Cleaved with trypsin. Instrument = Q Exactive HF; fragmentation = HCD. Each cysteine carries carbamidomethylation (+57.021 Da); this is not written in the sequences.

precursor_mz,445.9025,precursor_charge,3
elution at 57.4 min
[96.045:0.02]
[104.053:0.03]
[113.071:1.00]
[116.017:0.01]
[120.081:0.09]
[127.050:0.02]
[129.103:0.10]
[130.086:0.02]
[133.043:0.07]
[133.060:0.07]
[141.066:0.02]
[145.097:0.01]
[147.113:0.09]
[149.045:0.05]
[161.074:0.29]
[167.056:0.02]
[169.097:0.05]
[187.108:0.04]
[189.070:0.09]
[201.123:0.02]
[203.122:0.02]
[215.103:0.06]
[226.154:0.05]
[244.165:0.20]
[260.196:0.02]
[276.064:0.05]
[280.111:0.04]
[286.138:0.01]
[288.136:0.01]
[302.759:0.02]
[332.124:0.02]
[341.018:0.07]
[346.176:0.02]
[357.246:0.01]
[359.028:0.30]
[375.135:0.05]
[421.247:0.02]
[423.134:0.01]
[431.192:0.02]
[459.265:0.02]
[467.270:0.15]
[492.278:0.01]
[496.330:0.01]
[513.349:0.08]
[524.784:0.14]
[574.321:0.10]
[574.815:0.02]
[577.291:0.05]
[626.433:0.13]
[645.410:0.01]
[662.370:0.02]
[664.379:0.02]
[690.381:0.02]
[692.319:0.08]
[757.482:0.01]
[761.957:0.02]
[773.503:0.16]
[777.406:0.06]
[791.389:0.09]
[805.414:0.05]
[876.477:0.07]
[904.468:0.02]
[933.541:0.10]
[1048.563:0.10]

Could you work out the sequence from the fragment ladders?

For the precursor at m/z 445.9025 in charge state 3+, the neutral mass is 1334.686 Da.

y ladder, read from the C-terminal end, beginning with water plus a proton (19.018):
y1 147.113: +128.095 = K
y2 244.165: +97.052 = P
y3 357.246: +113.081 = L/I
y4 513.349: +156.103 = R
y5 626.433: +113.084 = L/I
y6 773.503: +147.070 = F
y7 933.541: +160.038 = C(+57.02)
y8 1048.563: +115.022 = D
Taking the last y ion from MH+ leaves 287.13 = possibly M + R, or T + W

Reading from the N-terminal end, the b series starts at a proton (1.007):
b2 189.070: +188.063 = possibly G + M, or S + T
b3 288.136: +99.066 = V

So far the sequence reads [188.063]VDCFLRLPK, with masses in place of the unread parts. Mass does not tell L from I, so L stands for either.

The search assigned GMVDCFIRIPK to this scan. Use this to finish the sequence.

- GM: calculated 188.062, observed 188.063
Whole peptide: calculated 1334.684 Da, measured 1334.686.

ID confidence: 99%
Fragment annotation: 104.053 [Imm-M] | 120.081 [Imm-F] | 129.103 [y1-H2O] | 130.086 [y1-NH3] | 133.043 [Imm-C(cam)] | 147.113 [y1] | 161.074 [a2] | 189.070 [b2] | 226.154 [y2-H2O] | 244.165 [y2] | 288.136 [b3] | 357.246 [y3] | 375.135 [int(VDC)] | 423.134 [int(DCF)] | 467.270 [y7++] | 496.330 [y4-NH3] | 513.349 [y4] | 524.784 [y8++] | 574.321 [y9++] | 577.291 [int(CFIR)] | 626.433 [y5] | 773.503 [y6] | 933.541 [y7] | 1048.563 [y8]